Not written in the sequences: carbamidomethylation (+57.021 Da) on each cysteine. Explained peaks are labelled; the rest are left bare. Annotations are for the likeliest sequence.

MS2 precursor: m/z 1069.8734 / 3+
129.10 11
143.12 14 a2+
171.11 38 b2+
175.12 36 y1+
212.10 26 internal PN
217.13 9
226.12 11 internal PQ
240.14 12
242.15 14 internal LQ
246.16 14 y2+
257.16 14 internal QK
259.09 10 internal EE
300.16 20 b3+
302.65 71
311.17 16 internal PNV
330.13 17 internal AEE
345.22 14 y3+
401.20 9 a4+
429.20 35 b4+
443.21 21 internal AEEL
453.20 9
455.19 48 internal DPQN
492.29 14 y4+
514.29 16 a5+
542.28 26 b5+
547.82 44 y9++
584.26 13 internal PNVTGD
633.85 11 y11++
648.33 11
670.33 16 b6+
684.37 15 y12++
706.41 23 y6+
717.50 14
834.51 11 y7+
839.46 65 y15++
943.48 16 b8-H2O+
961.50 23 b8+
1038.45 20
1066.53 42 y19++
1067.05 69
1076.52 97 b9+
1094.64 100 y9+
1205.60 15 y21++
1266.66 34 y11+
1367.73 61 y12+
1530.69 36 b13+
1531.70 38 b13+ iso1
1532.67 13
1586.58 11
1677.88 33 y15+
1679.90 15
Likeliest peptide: VAEELQKYDPQNDPNVTGDPYKTLFVAR (high)
Molecular formula: C143H219N37O47
Precursor mass error: +3.1 ppm
Explained intensity: 81%
Bonds covered: 18 of 27
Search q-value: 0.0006
Protein match: RRM domain-containing protein (LOC100822879, I1I596)

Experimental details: Sample: Brachypodium distachyon. Conditions of this sample: material: leaf; health: healthy; extract: co-immunoprecipitation eluate, in-gel trypsin digest. Digest: trypsin. The fragmentation method was HCD, and the measurements were made on Q Exactive HF.